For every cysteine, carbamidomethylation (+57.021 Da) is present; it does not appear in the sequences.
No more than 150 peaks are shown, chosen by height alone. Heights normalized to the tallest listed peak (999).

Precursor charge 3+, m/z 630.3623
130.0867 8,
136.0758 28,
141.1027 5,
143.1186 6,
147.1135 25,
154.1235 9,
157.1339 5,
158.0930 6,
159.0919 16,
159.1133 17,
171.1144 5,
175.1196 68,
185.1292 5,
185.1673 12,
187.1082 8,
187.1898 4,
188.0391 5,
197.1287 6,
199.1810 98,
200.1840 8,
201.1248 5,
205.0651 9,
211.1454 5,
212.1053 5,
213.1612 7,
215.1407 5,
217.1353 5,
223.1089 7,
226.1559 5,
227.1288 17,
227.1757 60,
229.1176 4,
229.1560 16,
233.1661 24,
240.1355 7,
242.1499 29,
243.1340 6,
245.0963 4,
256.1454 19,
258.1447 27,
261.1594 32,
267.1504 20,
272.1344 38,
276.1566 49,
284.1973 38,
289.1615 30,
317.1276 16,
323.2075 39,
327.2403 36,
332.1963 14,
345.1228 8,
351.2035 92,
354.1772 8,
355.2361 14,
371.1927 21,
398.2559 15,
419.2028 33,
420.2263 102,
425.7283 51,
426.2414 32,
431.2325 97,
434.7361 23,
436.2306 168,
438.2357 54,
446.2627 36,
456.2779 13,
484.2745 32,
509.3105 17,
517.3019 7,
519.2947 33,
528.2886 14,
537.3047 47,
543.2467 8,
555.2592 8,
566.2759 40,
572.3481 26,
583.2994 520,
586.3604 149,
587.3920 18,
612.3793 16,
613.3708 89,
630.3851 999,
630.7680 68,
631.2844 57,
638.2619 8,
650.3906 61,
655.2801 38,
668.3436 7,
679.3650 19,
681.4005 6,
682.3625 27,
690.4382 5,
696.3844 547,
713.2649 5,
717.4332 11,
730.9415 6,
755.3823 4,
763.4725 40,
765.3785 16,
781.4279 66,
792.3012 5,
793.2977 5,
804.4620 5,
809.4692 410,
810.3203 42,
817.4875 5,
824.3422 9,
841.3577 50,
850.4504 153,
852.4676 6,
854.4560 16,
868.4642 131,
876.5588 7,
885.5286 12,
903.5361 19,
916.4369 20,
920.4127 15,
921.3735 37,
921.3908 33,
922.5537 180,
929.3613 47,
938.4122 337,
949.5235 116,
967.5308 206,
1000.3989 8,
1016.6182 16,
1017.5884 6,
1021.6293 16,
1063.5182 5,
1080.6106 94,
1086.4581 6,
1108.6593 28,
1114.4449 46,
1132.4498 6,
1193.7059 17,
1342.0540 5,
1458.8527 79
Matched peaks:
y_1 +R	175.1196
y_2 +N	289.1615
y_3 +F	436.2306
y_4 +F	583.2994
y_5 +I	696.3844
y_6 +L	809.4692
y_7 +L	922.5537
y_8 +V	1021.6293
y_9 +S	1108.6593
y_12^2+ +PGV	681.4005
y_13 +P	1458.8527
b_2 +LL	227.1757
b_3 +G	284.1973
b_4 +M[Oxidation]	431.2325
b_5 +P	528.2886
b_7 +PG	682.3625
b_8 +V	781.4279
b_9 +S	868.4642
b_10 +V	967.5308
b_11 +L	1080.6106
b_12 +L	1193.7059
y_1-NH3	158.0930
y_2-NH3	272.1344
y_3-NH3	419.2028
y_4-NH3	566.2759
y_5-NH3	679.3650
b_8-CH4SO	717.4332
b_9-CH4SO	804.4620
b_9-H2O	850.4504
b_10-CH4SO	903.5361
b_10-H2O	949.5235
b_11-CH4SO	1016.6182
a_2	199.1810
int. LG-CO	143.1186
int. VS-CO	159.1133
int. LG	171.1144
int. VL-CO	185.1673
int. VS	187.1082
int. GM[Oxidation]	205.0651
int. VL	213.1612
int. IF-CO	233.1661
int. M[Oxidation]P	245.0963
int. IF	261.1594
int. PPGV	351.2035
int. PPGVS	438.2357
int. PPGVSV	537.3047
a_2 isotope	200.1840
Best match: LLGM[Oxidation]PPGVSVLLIFFNR
Estimated confidence: 0.99
Competing matches: nothing close
Modified residues: oxidation on M4
Elemental formula: C90H145N21O21S
Calculated monoisotopic mass: 1888.0645 Da
Mass error: +0.3 ppm
Share of listed intensity explained: 53%
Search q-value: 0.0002
Organism: Sordaria macrospora
Observed mass: 1888.065 Da
Stretches of unproven order: P6-G7

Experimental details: organism=Sordaria macrospora. The sample: material: mycelium; medium: biomalt maize medium (BMM), liquid; time: 3 days growth; extract: anti-TagRFP-T pulldown, in-gel tryptic digest. Digestion: trypsin. Source instrument: Q Exactive HF. Charge deconvolution was applied to those fragments whose charge was readable.